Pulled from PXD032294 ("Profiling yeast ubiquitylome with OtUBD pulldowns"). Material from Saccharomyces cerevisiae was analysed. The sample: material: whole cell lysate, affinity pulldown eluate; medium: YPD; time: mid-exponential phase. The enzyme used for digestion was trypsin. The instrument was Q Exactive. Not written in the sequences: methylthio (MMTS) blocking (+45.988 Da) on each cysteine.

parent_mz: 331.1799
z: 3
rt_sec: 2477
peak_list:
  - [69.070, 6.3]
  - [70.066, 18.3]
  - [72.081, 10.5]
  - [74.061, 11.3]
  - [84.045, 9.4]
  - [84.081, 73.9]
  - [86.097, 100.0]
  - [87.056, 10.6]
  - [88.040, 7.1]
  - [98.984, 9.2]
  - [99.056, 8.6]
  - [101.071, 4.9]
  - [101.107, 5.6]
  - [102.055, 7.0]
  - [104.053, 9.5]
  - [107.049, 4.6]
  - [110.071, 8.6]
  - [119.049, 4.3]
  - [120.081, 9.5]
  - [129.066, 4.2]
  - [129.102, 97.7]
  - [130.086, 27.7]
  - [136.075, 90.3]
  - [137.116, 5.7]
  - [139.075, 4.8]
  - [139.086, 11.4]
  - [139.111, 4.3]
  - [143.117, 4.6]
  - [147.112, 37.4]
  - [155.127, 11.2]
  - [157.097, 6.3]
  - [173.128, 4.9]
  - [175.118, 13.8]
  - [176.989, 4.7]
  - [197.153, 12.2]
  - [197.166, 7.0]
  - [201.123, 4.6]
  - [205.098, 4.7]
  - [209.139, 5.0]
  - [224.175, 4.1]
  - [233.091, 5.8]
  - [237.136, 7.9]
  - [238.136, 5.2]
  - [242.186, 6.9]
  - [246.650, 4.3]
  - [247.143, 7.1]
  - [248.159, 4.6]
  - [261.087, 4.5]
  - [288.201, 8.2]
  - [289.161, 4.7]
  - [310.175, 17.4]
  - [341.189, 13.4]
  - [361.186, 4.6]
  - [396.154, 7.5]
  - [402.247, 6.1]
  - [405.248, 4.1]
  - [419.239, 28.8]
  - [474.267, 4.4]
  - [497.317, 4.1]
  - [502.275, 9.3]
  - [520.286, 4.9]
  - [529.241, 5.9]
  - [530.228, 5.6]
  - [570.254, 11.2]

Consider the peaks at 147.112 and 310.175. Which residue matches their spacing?
Gap: 163.063 | Match: tyrosine (Y) | Residue mass: 163.063

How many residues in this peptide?
A total of 7 residues.

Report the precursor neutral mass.
M = (m/z − 1.00728) × 3 = 990.518 Da.

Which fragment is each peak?
m/z 147.112: y1 +K
m/z 74.061: y1 2+
m/z 310.175: y2 +Y
m/z 242.186: b2 +KI
m/z 405.248: b3 +Y
m/z 129.102: y1-H2O
m/z 130.086: y1-NH3
m/z 570.254: y4-NH3
m/z 224.175: b2-H2O
m/z 101.107: a1
m/z 84.081: Imm-K-NH3
m/z 86.097: Imm-L/I
m/z 87.056: Imm-N
m/z 136.075: Imm-Y

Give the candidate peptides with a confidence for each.
* KIYNYYK	90%

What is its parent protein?
Transaldolase (TAL1, P15019), residues 220 to 226.